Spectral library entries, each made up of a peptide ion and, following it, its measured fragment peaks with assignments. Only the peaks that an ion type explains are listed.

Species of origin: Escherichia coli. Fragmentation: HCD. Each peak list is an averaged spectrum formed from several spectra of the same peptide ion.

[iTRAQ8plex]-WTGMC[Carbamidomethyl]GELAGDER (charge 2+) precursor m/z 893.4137
<peaks>
(158.093 | 5) = y1-NH3
(175.120 | 36) = y1
(304.163 | 100) = y2
(305.211 | 14) = tag ion
(463.296 | 12) = a1
(491.291 | 18) = b1
(592.338 | 5) = b2
(660.334 | 8) = y6
(846.400 | 5) = y8
(1006.420 | 6) = y9
(1126.489 | 5) = b7
(1194.490 | 13) = y11
(1295.541 | 24) = y12
</peaks>
Posterior probability: 99%

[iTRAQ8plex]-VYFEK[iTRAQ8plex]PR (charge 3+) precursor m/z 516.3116
<peaks>
(136.077 | 66) = imm. Y
(175.120 | 49) = y1
(255.146 | 37) = y2-NH3
(272.173 | 30) = y2
(305.211 | 100) = tag ion
(404.281 | 97) = b1
(567.346 | 22) = b2
</peaks>
Posterior probability: 99%